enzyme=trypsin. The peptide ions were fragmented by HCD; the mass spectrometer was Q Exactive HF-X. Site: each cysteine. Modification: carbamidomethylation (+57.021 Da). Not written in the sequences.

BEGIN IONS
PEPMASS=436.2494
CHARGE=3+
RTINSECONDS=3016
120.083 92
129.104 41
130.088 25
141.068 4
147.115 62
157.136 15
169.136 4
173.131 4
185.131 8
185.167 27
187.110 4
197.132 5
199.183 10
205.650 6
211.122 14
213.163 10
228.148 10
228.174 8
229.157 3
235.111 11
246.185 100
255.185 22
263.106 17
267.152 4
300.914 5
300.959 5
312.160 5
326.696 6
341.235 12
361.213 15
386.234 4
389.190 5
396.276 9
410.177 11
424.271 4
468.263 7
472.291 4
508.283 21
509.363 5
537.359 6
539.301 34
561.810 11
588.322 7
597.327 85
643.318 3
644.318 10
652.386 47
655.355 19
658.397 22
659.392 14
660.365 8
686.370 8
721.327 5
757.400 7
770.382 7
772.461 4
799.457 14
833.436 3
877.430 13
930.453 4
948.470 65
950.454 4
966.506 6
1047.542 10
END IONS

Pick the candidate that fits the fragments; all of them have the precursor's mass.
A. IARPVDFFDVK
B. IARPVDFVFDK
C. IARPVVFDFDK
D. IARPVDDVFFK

Answer: A

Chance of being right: 0.99
Matched peaks: Imm-F (120.083); y(1)-H2O (129.104); y(1)-NH3 (130.088); y(1) (147.115); a(2) (157.136); internal PV-CO (169.136); b(2) (185.131); internal PV (197.132); internal AR (228.148); y(2)-H2O (228.174); y(2)-NH3 (229.157); internal DF-CO (235.111); y(2) (246.185); internal DF (263.106); internal PVD (312.160); b(6)^2 (326.696); b(3) (341.235); y(3) (361.213); internal DFF (410.177); internal ARPV (424.271); internal RPVD (468.263); y(4) (508.283); a(5) (509.363); b(5) (537.359); y(9)^2 (561.810); y(10)-H2O^2 (588.322); y(10)^2 (597.327); b(6) (652.386); y(5) (655.355); internal PVDFFD (721.327); y(6) (770.382); b(7) (799.457); y(8) (966.506)